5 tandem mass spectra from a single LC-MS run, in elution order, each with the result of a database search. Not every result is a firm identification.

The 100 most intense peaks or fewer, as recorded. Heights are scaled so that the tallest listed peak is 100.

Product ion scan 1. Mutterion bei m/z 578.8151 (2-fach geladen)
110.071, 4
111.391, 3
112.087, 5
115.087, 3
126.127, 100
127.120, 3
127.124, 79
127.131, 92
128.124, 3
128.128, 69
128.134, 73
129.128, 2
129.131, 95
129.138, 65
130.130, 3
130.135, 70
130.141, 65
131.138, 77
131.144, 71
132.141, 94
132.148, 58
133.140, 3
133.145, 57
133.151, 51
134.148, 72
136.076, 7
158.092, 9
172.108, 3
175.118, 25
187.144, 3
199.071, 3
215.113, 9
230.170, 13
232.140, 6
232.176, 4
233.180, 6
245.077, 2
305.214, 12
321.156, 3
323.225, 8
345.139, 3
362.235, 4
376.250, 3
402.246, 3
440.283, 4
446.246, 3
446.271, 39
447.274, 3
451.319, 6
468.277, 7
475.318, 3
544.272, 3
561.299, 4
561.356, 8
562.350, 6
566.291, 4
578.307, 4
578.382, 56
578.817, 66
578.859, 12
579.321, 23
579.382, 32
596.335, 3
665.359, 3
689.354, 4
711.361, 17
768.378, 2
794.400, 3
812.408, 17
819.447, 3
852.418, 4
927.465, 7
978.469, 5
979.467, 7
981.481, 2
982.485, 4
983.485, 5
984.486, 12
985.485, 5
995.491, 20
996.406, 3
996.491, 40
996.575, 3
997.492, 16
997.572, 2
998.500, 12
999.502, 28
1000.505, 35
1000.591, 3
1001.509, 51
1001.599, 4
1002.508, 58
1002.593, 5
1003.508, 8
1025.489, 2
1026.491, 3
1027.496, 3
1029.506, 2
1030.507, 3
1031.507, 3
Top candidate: [TMTpro]-YQDTIGR
Match confidence: 99%
Mods: a TMTpro tag on the N-terminus
Calculated mass: 1155.6209 Da
Error: -4.5 ppm
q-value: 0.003
Protein match: Vimentin (VIM, P08670)
Termini: one end was not made by the enzyme
Residues the ladder does not order: none
Matched peaks: [(126.13, "reporter"), (129.13, "reporter"), (132.14, "reporter"), (127.13, "reporter"), (127.12, "reporter"), (131.14, "reporter"), (128.13, "reporter"), (134.15, "reporter"), (131.14, "reporter"), (130.14, "reporter"), (128.13, "reporter"), (578.82, "p++"), (130.14, "reporter"), (129.14, "reporter"), (132.15, "reporter"), (133.15, "reporter"), (133.15, "reporter"), (446.27, "y4"), (175.12, "y1"), (579.32, "p++ M+1"), (711.36, "b3"), (812.41, "b4"), (305.21, "intact tag"), (215.11, "y2-NH3"), (158.09, "y1-NH3"), (136.08, "imm. Y"), (468.28, "b1"), (232.14, "y2"), (112.09, "imm. R-NH3"), (440.28, "a1"), (689.35, "y6"), (561.30, "y5"), (133.14, "reporter"), (596.34, "b2"), (345.14, "int. QDT"), (128.12, "reporter"), (127.12, "reporter"), (130.13, "reporter"), (447.27, "y4 M+1"), (794.40, "b4-H2O"), (544.27, "y5-NH3"), (129.13, "reporter")]

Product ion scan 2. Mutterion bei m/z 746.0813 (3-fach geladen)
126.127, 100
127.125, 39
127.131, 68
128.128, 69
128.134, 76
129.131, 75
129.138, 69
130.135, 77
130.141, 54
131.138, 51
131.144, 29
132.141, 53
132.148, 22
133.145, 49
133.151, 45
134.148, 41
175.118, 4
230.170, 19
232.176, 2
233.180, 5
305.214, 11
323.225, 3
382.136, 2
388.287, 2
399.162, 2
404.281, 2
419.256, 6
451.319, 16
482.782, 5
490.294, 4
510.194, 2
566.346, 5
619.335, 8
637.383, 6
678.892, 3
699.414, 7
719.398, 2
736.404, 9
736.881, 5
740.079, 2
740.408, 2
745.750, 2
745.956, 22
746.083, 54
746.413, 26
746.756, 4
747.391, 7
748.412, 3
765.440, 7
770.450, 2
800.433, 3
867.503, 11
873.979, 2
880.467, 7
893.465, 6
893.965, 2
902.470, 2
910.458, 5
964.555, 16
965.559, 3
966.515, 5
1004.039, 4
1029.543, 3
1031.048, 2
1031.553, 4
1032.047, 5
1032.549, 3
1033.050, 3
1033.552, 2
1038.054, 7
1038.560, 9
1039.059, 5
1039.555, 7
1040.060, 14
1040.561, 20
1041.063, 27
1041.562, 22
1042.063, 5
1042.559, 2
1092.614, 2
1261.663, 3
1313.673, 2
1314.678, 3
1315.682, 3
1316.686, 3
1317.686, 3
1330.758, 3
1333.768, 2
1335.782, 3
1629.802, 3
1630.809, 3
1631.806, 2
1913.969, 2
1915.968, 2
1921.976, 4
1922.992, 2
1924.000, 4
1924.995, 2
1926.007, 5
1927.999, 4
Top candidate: no peptide assigned

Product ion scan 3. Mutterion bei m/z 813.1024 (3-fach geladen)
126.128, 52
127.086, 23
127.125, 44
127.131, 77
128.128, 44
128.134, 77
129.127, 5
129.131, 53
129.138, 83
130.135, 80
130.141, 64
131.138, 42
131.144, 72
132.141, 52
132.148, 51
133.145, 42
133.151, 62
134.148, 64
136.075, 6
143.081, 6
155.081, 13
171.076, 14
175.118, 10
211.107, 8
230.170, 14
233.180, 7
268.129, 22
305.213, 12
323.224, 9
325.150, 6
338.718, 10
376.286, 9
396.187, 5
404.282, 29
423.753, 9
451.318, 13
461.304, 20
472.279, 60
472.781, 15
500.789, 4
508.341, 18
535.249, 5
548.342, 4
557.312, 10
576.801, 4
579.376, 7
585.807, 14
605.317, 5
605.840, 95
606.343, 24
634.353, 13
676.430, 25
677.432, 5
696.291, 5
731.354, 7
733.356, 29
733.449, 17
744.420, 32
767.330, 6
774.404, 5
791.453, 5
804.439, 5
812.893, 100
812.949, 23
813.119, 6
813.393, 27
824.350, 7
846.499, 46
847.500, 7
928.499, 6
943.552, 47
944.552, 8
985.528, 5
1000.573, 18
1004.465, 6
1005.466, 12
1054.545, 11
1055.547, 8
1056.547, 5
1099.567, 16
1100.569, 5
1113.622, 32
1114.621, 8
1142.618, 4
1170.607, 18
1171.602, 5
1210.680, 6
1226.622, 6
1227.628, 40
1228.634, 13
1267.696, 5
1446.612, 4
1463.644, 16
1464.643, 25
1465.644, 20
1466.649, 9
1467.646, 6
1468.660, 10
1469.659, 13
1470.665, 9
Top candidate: [TMTpro]-VGP[Oxidation]P[Oxidation]GPSGNAGPP[Oxidation]GPP[Oxidation]GPAGK[TMTpro]
Match confidence: 75%
Matched peaks: [(605.84, "y10++"), (129.14, "reporter"), (130.14, "reporter"), (127.13, "reporter"), (128.13, "reporter"), (131.14, "reporter"), (134.15, "reporter"), (130.14, "reporter"), (133.15, "reporter"), (472.28, "y7++"), (129.13, "reporter"), (132.14, "reporter"), (126.13, "reporter"), (132.15, "reporter"), (943.55, "y7"), (846.50, "y6"), (128.13, "reporter"), (127.13, "reporter"), (131.14, "reporter"), (133.15, "reporter"), (1227.63, "b11"), (744.42, "b5"), (1113.62, "y9"), (404.28, "b1"), (676.43, "y4"), (606.34, "y10++ M+1"), (127.09, "int. GP-CO"), (268.13, "int. P[Oxidation]GP"), (461.30, "b2"), (508.34, "y2"), (1170.61, "b10"), (1000.57, "y8"), (733.45, "y5"), (1099.57, "b9"), (472.78, "y7++ M+1"), (171.08, "int. GP[Oxidation]"), (155.08, "int. GP"), (1228.63, "b11 M+1"), (634.35, "y11++"), (451.32, "y1"), (305.21, "intact tag"), (338.72, "y4++"), (557.31, "y9++"), (376.29, "a1"), (423.75, "y6++"), (211.11, "int. PP[Oxidation]"), (944.55, "y7 M+1"), (1114.62, "y9 M+1"), (847.50, "y6 M+1"), (579.38, "y3"), (1210.68, "y10"), (325.15, "int. GPP[Oxidation]G"), (928.50, "b7"), (143.08, "int. GP[Oxidation]-CO"), (129.13, "reporter"), (1100.57, "b9 M+1"), (985.53, "b8"), (1171.60, "b10 M+1"), (396.19, "int. P[Oxidation]GPAG"), (677.43, "y4 M+1"), (535.25, "int. PP[Oxidation]GPP[Oxidation]G"), (1267.70, "y11"), (1142.62, "a10"), (500.79, "y8++")]

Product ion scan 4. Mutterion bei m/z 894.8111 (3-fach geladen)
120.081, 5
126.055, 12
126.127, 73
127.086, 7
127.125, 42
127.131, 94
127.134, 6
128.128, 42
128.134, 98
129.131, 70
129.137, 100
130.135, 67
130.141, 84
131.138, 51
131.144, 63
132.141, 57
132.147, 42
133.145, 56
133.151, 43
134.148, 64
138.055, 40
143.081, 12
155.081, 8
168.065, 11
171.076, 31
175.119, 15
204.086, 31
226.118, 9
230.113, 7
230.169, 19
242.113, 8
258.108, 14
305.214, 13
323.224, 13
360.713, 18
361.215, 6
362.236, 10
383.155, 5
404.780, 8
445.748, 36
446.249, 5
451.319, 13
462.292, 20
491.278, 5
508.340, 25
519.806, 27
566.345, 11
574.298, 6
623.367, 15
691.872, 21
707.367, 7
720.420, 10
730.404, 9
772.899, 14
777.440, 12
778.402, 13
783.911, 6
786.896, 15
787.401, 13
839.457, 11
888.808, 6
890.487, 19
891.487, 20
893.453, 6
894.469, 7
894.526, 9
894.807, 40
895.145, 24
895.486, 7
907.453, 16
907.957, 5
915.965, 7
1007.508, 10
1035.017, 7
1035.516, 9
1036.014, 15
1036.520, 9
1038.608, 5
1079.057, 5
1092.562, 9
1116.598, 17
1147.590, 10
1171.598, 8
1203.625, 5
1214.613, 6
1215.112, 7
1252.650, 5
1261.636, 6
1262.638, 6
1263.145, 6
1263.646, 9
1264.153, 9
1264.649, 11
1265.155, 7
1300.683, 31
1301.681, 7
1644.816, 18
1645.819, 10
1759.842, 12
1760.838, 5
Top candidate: [TMTpro]-K[TMTpro]AN[Deamidated]N[Deamidated]SQEPSPQLASSVASTR
Match confidence: 99%
Mods: a TMTpro tag on the N-terminus, a TMTpro tag on K1, deamidation on N3 and deamidation on N4
Calculated mass: 2681.4117 Da
Error: -0.1 ppm
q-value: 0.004
Protein match: PDZ and LIM domain protein 5 (PDLIM5, Q96HC4)
Residues the ladder does not order: K1-A2, S5-E7, P10-Q11, S14-T19
Matched peaks: [(129.14, "reporter"), (128.13, "reporter"), (127.13, "reporter"), (130.14, "reporter"), (126.13, "reporter"), (129.13, "reporter"), (130.14, "reporter"), (134.15, "reporter"), (131.14, "reporter"), (132.14, "reporter"), (133.15, "reporter"), (131.14, "reporter"), (133.15, "reporter"), (128.13, "reporter"), (132.15, "reporter"), (127.13, "reporter"), (894.81, "p+++"), (1300.68, "y13"), (519.81, "b4++"), (895.15, "p+++ M+1"), (691.87, "b7++"), (891.49, "y9"), (462.29, "b3++"), (1644.82, "y16"), (1116.60, "y11"), (175.12, "y1"), (778.40, "y8"), (305.21, "intact tag"), (1759.84, "y17"), (1645.82, "y16 M+1"), (404.78, "b2++"), (895.49, "p+++ M+2"), (707.37, "y7"), (1301.68, "y13 M+1"), (783.91, "b9++"), (888.81, "p-H2O+++"), (127.13, "reporter"), (1760.84, "y17 M+1"), (1203.63, "y12"), (1038.61, "b4")]

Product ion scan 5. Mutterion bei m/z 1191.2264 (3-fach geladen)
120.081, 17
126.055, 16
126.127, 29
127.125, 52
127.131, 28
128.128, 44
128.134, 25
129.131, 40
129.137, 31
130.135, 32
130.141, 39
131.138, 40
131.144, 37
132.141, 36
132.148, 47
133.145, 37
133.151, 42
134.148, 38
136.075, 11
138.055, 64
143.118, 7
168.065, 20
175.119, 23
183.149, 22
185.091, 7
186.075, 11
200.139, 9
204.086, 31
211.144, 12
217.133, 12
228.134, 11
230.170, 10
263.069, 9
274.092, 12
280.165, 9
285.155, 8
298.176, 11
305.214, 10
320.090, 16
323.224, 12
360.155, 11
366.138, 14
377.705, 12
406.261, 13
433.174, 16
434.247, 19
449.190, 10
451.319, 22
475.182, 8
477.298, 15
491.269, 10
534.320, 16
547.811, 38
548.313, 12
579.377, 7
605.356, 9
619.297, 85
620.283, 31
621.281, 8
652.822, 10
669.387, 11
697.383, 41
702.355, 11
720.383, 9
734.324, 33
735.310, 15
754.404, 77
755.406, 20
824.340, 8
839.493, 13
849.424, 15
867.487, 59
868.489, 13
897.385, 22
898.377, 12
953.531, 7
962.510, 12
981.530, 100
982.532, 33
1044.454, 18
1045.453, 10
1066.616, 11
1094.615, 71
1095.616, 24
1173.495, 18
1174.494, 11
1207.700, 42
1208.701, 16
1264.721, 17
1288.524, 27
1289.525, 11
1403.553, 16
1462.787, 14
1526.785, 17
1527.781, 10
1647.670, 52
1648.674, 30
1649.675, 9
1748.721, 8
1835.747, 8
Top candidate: [TMTpro]-TAGYGINILGM[Oxidation]DPLSTPFDN[Deamidated]EFYN[Deamidated]GLC[Carbamidomethyl]NR
Match confidence: 98%
Mods: a TMTpro tag on the N-terminus, oxidation on M11, deamidation on N20, deamidation on N24 and carbamidomethylation on C27
Calculated mass: 3570.6608 Da
Error: -1.0 ppm
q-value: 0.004
Protein match: Complement component C9 (C9, P02748)
Residues the ladder does not order: M11-D12, P13-L14, P17-F18, G25-L26, C27-N28
Matched peaks: [(981.53, "b7"), (619.30, "y5"), (754.40, "b5"), (1094.62, "b8"), (867.49, "b6"), (1647.67, "y13"), (127.13, "reporter"), (132.15, "reporter"), (128.13, "reporter"), (1207.70, "b9"), (133.15, "reporter"), (697.38, "b4"), (131.14, "reporter"), (129.13, "reporter"), (130.14, "reporter"), (134.15, "reporter"), (131.14, "reporter"), (133.15, "reporter"), (132.14, "reporter"), (982.53, "b7 M+1"), (734.32, "y6"), (130.14, "reporter"), (129.14, "reporter"), (1648.67, "y13 M+1"), (126.13, "reporter"), (127.13, "reporter"), (1288.52, "y10"), (128.13, "reporter"), (1095.62, "b8 M+1"), (175.12, "y1"), (183.15, "int. PL-CO"), (897.39, "y7"), (755.41, "b5 M+1"), (1044.45, "y8"), (1173.50, "y9"), (1526.79, "b12"), (120.08, "imm. F"), (1264.72, "b10"), (1208.70, "b9 M+1"), (433.17, "int. LGM[Oxidation]D"), (534.32, "b3"), (1403.55, "y11"), (320.09, "int. GM[Oxidation]D"), (477.30, "b2"), (1462.79, "b12-CH4SO"), (839.49, "a6"), (406.26, "b1"), (868.49, "b6 M+1"), (211.14, "int. PL"), (298.18, "int. PLS"), (1066.62, "a8"), (1174.49, "y9 M+1"), (228.13, "int. IN"), (136.08, "imm. Y"), (360.16, "int. PFD"), (1289.53, "y10 M+1"), (669.39, "a4"), (305.21, "intact tag"), (449.19, "y3"), (1045.45, "y8 M+1"), (1527.78, "b12 M+1"), (263.07, "int. M[Oxidation]D"), (200.14, "int. IN-CO"), (1649.68, "y13 M+2"), (280.17, "int. PLS-H2O"), (1835.75, "y15"), (285.16, "int. GIN"), (824.34, "y13++"), (1748.72, "y14"), (475.18, "int. PFDN[Deamidated]"), (953.53, "a7")]

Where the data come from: Sample organism: Homo sapiens. Proteolysis was carried out with trypsin. Note that the data were acquired on Orbitrap Exploris 480 with HCD fragmentation.